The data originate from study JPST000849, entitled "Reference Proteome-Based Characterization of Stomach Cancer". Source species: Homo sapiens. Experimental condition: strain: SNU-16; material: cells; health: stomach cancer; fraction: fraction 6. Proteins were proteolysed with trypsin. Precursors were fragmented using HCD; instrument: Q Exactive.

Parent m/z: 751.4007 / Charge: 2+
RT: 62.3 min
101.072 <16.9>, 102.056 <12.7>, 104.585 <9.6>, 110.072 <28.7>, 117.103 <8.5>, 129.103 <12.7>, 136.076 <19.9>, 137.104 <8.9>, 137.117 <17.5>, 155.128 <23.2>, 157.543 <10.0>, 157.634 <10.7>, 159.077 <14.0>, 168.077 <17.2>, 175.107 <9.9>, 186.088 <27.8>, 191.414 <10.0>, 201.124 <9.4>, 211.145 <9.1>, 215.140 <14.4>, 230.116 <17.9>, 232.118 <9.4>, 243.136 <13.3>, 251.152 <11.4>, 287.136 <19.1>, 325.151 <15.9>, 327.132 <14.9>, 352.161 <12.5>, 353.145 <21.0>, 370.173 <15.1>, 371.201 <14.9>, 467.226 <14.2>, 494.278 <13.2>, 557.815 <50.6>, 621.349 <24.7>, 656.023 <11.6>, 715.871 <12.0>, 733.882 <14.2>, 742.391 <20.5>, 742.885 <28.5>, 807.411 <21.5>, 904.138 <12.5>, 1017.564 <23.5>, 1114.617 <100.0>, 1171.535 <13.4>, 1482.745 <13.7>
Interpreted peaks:
155.128 → y1
371.201 → y3
621.349 → y5
1017.564 → y8
1114.617 → y9
557.815 → y9^2
186.088 → b2
287.136 → b3
137.117 → y1-H2O
168.077 → b2-H2O
370.173 → b4-H2O
467.226 → b5-H2O
101.072 → a1
742.391 → precursor-H2O^2
742.885 → precursor-NH3^2
159.077 → int GT
211.145 → int PI
215.140 → int LT
251.152 → int HL
494.278 → int PPIW
110.072 → immonium H
Top hit: QGTTPPIWHLTDK[Label:13C(6)15N(2)] (0.99)
Calculated monoisotopic mass: 1500.7816 Da
Matched intensity: 61%
Protein match: Double-stranded RNA-specific adenosine deaminase (ADAR, P55265)
Location: 346-358
Precursor neutral mass: 1500.787 Da